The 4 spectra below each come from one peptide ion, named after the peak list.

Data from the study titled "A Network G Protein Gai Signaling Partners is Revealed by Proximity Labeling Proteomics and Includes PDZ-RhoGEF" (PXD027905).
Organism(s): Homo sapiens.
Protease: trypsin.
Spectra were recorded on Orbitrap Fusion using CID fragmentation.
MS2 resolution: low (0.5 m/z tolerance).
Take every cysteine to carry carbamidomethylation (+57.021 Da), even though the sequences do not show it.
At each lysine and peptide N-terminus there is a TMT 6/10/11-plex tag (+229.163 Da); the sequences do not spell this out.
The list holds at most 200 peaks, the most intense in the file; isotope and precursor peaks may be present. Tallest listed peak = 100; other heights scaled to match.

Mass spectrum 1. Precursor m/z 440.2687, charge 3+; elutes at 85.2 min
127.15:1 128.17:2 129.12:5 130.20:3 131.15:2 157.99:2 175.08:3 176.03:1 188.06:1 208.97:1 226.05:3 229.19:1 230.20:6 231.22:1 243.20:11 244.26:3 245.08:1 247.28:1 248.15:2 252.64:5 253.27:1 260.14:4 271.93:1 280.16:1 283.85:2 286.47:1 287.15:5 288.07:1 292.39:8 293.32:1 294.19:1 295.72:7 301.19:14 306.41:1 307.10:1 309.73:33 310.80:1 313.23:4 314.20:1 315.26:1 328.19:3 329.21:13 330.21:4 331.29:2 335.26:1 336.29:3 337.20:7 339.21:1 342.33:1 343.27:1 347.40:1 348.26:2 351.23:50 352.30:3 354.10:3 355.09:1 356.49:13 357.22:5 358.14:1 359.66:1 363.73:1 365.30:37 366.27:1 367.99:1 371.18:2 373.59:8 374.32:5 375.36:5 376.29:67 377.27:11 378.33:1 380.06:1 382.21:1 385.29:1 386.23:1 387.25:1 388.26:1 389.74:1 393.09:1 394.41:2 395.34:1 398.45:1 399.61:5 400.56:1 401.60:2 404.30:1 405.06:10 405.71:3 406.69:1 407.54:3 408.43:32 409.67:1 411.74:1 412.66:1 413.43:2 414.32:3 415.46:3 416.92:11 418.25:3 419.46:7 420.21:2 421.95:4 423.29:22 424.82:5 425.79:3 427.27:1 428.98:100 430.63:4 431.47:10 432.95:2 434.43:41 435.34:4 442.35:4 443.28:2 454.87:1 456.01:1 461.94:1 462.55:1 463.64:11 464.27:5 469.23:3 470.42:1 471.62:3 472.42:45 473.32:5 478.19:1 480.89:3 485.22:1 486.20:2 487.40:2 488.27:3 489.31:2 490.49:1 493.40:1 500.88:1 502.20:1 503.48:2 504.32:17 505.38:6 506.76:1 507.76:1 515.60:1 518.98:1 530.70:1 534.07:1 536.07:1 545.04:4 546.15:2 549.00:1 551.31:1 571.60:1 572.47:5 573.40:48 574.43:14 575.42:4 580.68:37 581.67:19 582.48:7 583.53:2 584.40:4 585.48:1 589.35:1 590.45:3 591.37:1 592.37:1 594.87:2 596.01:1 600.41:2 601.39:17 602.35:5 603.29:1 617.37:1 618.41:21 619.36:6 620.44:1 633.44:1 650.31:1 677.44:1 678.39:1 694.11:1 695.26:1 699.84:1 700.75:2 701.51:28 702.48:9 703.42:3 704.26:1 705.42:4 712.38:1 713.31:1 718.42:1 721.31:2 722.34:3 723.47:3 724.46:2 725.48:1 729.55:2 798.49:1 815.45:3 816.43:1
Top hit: VLMQNQK
Confidence: almost certain
Molecular formula: C52[13C]8H105N13[15N]2O15S
Peak identities: 376.29 [y1] | 504.32 [y2] | 618.41 [y3] | 309.73 [y3++] | 329.21 [b1] | 442.35 [b2] | 573.40 [b3] | 701.51 [b4] | 351.23 [b4++] | 815.45 [b5] | 408.43 [b5++] | 472.42 [b6++] | 601.39 [y3-NH3] | 301.19 [a1] | 414.32 [a2] | 434.43 [precursor-H2O+++] | 377.27 [y1 13C] | 505.38 [y2 13C] | 574.43 [b3 13C] | 602.35 [y3-NH3 13C] | 619.36 [y3 13C] | 702.48 [b4 13C] | 816.43 [b5 13C]

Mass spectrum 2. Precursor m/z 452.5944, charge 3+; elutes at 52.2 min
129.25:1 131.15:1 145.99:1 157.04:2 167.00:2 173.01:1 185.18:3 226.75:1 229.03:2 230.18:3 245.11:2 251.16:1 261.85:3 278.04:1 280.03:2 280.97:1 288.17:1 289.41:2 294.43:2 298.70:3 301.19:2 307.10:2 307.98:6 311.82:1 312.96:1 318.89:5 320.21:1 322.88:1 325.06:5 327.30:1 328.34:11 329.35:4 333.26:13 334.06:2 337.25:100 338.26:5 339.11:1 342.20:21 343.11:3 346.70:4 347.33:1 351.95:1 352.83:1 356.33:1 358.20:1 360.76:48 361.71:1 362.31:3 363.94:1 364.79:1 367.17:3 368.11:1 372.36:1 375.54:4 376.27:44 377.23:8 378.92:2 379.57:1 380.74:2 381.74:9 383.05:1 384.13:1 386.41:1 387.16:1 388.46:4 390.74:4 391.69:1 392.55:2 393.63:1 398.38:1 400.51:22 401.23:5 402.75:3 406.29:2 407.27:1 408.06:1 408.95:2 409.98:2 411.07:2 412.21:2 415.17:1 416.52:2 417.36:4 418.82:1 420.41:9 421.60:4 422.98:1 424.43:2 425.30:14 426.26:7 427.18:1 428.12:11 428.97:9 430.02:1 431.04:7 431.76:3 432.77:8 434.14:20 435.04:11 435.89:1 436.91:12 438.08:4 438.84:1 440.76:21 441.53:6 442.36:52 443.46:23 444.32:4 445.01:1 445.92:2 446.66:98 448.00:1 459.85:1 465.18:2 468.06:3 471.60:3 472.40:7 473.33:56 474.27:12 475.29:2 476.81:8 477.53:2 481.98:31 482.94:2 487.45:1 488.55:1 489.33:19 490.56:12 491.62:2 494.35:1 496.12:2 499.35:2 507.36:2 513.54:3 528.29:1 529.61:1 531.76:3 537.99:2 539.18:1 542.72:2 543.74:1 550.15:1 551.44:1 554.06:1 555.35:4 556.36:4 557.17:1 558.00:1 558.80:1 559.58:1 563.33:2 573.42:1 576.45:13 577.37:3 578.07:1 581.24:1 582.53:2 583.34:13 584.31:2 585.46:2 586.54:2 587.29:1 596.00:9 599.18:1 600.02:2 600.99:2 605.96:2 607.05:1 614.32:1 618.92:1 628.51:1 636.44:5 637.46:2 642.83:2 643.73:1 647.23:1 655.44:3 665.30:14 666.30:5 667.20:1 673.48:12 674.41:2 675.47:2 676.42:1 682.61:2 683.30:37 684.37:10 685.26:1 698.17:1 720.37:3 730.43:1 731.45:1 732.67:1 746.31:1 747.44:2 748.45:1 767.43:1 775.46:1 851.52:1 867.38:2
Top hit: HDGGSPSIK
Confidence: almost certain
Molecular formula: C53[13C]8H100N14[15N]2O18
Peak identities: 376.27 [y1] | 489.33 [y2] | 576.45 [y3] | 673.48 [y4] | 337.25 [y4++] | 367.17 [b1] | 683.30 [b5] | 342.20 [b5++] | 434.14 [b7++] | 328.34 [y4-H2O++] | 665.30 [b5-H2O] | 333.26 [b5-H2O++] | 381.74 [b6-H2O++] | 425.30 [b7-H2O++] | 481.98 [b8-H2O++] | 446.66 [precursor-H2O+++] | 368.11 [b1 13C] | 377.23 [y1 13C] | 577.37 [y3 13C] | 666.30 [b5-H2O 13C] | 674.41 [y4 13C] | 684.37 [b5 13C]

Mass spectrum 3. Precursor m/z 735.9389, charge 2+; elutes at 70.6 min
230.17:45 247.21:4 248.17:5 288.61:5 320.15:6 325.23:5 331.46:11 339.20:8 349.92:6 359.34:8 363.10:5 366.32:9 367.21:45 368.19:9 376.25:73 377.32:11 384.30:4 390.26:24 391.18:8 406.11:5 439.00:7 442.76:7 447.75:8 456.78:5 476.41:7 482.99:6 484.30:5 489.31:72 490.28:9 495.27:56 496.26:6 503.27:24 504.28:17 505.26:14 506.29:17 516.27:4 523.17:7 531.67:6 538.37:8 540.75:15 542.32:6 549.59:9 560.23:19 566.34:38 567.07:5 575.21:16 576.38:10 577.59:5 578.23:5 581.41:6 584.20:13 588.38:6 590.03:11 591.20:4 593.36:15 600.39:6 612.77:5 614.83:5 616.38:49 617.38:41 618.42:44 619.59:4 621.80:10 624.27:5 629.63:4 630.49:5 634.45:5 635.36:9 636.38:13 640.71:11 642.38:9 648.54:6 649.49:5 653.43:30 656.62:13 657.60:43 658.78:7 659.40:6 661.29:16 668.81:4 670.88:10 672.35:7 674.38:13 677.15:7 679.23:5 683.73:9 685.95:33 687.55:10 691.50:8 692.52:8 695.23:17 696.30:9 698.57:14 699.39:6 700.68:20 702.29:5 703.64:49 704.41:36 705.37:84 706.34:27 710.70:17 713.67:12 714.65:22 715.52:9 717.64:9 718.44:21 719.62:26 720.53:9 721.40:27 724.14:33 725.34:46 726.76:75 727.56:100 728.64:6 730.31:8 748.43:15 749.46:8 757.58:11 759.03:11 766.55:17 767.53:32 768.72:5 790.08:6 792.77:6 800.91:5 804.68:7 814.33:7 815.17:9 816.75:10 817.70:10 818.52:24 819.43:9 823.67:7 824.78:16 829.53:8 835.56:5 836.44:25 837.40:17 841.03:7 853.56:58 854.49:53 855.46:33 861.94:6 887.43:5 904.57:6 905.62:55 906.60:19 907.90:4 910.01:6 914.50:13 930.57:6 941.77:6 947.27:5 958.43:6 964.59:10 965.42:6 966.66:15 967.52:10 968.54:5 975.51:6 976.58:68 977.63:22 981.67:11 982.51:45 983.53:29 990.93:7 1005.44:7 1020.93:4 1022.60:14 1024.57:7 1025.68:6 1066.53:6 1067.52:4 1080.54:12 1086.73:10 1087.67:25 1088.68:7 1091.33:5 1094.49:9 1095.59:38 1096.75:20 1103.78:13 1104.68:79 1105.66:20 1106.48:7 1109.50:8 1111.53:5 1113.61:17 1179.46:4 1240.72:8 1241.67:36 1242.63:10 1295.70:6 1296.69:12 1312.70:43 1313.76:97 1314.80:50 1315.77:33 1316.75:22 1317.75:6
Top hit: HQASISELK
Confidence: almost certain
Molecular formula: C59[13C]8H113N15[15N]2O19
Peak identities: 376.25 [y1] | 489.31 [y2] | 618.42 [y3] | 705.37 [y4] | 818.52 [y5] | 905.62 [y6] | 976.58 [y7] | 1104.68 [y8] | 367.21 [b1] | 495.27 [b2] | 566.34 [b3] | 653.43 [b4] | 853.56 [b6] | 982.51 [b7] | 1095.59 [b8] | 600.39 [y3-H2O] | 635.36 [b4-H2O] | 748.43 [b5-H2O] | 836.44 [b6-NH3] | 964.59 [b7-H2O] | 339.20 [a1] | 538.37 [a3] | 726.76 [precursor-H2O++] | 368.19 [b1 13C] | 377.32 [y1 13C] | 490.28 [y2 13C] | 496.26 [b2 13C] | 619.59 [y3 13C] | 706.34 [y4 13C] | 819.43 [y5 13C] | 837.40 [b6-NH3 13C] | 906.60 [y6 13C] | 977.63 [y7 13C] | 983.53 [b7 13C] | 1096.75 [b8 13C] | 1105.66 [y8 13C]

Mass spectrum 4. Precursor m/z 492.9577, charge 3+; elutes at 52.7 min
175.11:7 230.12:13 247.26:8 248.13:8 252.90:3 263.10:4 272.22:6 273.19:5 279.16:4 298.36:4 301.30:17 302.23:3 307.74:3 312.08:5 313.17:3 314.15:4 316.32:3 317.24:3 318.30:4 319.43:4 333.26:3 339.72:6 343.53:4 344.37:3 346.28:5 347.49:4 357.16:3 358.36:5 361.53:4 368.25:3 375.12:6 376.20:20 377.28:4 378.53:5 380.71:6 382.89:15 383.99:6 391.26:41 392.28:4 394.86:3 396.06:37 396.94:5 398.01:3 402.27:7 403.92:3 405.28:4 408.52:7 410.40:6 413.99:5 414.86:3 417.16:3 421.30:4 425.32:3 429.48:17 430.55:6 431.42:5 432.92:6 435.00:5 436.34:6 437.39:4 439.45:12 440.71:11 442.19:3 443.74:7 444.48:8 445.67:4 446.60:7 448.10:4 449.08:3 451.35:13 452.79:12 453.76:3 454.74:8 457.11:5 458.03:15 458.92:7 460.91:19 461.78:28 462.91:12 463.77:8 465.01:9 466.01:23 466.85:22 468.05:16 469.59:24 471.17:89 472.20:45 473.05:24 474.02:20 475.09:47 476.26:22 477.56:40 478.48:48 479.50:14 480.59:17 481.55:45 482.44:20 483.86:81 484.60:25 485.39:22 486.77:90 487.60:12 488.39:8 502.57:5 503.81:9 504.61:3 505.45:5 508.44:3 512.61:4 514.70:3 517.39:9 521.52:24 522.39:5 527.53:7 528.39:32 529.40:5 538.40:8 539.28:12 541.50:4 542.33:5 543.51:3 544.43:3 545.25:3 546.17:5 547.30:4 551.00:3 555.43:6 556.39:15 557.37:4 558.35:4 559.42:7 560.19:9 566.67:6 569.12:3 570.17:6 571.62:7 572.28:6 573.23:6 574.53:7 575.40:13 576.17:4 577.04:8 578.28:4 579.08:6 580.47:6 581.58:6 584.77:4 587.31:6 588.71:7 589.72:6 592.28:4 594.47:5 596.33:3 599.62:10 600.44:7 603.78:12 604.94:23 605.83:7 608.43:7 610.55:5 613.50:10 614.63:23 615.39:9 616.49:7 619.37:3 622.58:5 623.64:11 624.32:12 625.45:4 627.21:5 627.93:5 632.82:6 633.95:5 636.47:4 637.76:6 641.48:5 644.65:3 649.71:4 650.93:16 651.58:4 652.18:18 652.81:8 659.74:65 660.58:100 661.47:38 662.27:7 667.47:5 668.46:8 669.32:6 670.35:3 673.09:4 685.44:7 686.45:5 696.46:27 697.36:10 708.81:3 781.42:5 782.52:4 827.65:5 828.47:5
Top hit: AVAGPAPGAGARPR
Confidence: almost certain
Molecular formula: C61[13C]4H110N21[15N]O17
Peak identities: 272.22 [y2] | 556.39 [y5] | 391.26 [y8++] | 475.09 [y10++] | 503.81 [y11++] | 301.30 [b1] | 471.17 [b3] | 528.39 [b4] | 696.46 [b6] | 652.18 [b13++] | 539.28 [y12++ or y5-NH3] | 529.40 [b4 13C] | 557.37 [y5 13C] | 697.36 [b6 13C]